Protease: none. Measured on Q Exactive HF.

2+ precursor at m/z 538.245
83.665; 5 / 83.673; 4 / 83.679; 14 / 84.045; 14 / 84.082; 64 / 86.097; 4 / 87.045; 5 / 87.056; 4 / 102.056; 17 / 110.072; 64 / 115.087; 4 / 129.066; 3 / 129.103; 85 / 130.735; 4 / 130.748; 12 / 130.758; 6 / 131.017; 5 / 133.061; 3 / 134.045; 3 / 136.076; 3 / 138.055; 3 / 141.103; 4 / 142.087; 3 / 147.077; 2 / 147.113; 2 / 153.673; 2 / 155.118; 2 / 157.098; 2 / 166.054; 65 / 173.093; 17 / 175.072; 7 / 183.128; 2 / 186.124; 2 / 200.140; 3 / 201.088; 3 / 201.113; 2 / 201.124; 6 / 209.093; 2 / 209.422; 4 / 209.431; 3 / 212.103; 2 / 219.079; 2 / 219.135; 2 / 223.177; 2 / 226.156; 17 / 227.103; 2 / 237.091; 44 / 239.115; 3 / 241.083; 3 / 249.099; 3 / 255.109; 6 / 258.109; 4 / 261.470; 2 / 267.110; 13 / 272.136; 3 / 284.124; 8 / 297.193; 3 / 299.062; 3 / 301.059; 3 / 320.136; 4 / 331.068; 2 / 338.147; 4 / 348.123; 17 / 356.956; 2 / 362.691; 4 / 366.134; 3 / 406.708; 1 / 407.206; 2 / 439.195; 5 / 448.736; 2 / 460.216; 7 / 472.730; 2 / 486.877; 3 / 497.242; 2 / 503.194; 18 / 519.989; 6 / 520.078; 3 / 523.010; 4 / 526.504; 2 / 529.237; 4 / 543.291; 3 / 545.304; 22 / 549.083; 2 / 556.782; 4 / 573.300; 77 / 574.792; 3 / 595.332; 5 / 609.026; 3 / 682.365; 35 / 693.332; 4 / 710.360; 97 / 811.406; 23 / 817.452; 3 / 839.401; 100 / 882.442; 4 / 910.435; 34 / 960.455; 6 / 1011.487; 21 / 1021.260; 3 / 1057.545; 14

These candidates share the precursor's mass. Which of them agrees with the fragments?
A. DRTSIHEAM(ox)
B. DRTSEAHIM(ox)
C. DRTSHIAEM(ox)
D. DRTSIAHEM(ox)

A = DRTSIHEAM(ox). Matched ions (b and y): 11 for A, 5 for B, 7 for C and 7 for D.

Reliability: 99%
Peak assignments:
b7 839.401
b6 710.360
b5 573.300
y1 166.054
imm H 110.072
y2 237.091
a6 682.365
b8 910.435
a7 811.406
a5 545.304
y4 503.194
y3-H2O 348.123
y2-CH4SO 173.093
imm E 102.056
imm E-H2O 84.045
HE internal 267.110
b4 460.216
b2-NH3 255.109
y8 960.455
SI internal 201.124
y4-CH4SO 439.195
precursor-H2O^2 529.237
imm L/I 86.097
b6-NH3 693.332
HEA internal 338.147
a8 882.442
HEA-H2O internal 320.136
EA internal 201.088
b2 272.136
HE-H2O internal 249.099
y3 366.134
HE-CO internal 239.115
y2-H2O 219.079